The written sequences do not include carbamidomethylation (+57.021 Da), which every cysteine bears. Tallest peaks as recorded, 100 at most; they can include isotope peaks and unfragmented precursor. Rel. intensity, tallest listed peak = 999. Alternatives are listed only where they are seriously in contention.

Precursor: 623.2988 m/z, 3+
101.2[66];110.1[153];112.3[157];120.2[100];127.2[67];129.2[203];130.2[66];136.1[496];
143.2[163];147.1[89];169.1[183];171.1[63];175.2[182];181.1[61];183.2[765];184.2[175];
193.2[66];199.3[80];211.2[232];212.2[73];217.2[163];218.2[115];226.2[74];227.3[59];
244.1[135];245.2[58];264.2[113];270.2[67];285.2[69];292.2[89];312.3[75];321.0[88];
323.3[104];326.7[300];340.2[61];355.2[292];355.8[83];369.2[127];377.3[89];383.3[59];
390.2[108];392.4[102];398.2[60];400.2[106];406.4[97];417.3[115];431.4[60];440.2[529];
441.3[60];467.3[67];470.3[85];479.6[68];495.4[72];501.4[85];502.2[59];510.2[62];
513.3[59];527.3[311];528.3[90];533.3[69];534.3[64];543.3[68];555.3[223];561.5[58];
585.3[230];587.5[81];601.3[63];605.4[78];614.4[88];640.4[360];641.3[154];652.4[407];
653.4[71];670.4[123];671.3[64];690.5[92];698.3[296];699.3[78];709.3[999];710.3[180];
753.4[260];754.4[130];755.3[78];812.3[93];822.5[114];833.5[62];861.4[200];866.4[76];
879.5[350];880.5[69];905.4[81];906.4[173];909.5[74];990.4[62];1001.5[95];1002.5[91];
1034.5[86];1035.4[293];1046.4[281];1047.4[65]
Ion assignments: y(7) 709.3, y(4) 440.2, imm(Y) 136.1, y(6) 652.4, y(9) 879.5, y(6) 2+ 326.7, b(6) 698.3, y(7) 2+ 355.2, b(9) 1046.4, b(5) 585.3, y(5) 555.3, b(7) 861.4, y(1) 175.2, y(7) isotope 710.3, y(16) 2+ 906.4, imm(H) 110.1, y(3) 369.2, a(6) 670.4, y(8) 822.5, b(3) 323.3, imm(F) 120.2, b(4) 470.3, b(6) isotope 699.3, y(2) 312.3, y(6) isotope 653.4, y(9) isotope 880.5, b(9) isotope 1047.4, y(4) isotope 441.3
ID: GQHFDIYQGIGPDAGHR (99%)
Calculated monoisotopic mass: 1866.8761 Da
Error: -0.8 ppm
Intensity explained: 44%
Cleavages seen: 15 of 16
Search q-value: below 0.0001
Observed mass: 1866.875 Da
Residues whose order the peaks leave open: Q2-H3

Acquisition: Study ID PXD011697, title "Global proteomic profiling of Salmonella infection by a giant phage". The sample: organism: Salmonella enterica serovar Typhimurium; material: cells; medium: M9CA medium with glucose. The proteins were cleaved with trypsin. Analysis was carried out on Orbitrap Fusion Lumos. Low-resolution MS/MS; allow 0.5 m/z on fragment masses.